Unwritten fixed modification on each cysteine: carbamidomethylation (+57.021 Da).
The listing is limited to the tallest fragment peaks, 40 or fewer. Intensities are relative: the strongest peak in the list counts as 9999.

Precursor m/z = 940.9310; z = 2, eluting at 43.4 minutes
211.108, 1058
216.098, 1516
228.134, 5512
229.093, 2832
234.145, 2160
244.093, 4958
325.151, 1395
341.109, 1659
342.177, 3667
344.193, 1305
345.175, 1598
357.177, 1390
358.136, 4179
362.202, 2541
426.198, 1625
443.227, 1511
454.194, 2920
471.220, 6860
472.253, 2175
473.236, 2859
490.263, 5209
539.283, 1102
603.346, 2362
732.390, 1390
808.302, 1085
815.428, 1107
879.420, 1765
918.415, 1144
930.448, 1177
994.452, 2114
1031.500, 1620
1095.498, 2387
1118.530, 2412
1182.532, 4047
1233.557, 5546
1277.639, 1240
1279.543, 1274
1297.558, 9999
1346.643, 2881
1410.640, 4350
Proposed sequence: INNEIDSTDM(+15.99)EIQQSK, 0.99
PTMs: oxidation on M10
Formula: C75H125N21O33S
Monoisotopic mass: 1879.8469 Da
Mass error: +0.3 ppm
Matched intensity: 93%
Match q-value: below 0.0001
Organism: Entamoeba histolytica
Precursor neutral mass: 1879.847 Da
Peak labels:
211.108: b2-NH3
216.098: QS internal
228.134: b2
229.093: NN internal
234.145: y2
244.093: NE internal
325.151: b3-NH3
342.177: b3
344.193: y3-H2O
345.175: y3-NH3
357.177: NEI internal
358.136: NNE internal
362.202: y3
443.227: a4
454.194: b4-NH3
471.220: b4
472.253: y4-H2O
473.236: y4-NH3
490.263: y4
603.346: y5
732.390: y6
815.428: y7-CH4SO
879.420: y7
930.448: y8-CH4SO
994.452: y8
1031.500: y9-CH4SO
1095.498: y9
1118.530: y10-CH4SO
1182.532: y10
1233.557: y11-CH4SO
1279.543: y11-H2O
1297.558: y11
1346.643: y12-CH4SO
1410.640: y12

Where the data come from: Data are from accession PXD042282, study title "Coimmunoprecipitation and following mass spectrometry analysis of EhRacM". Sample organism: Entamoeba histolytica HM-1:IMSS. Conditions of this sample: strain: HM-1:IMSS; material: trophozoites; genotype: HA-EhRacM overexpression; treatment: DSP crosslinking; medium: BIS medium; extract: anti-HA co-immunoprecipitation eluate. The peptides come from proteins digested with trypsin. Instrument: Orbitrap Fusion Lumos.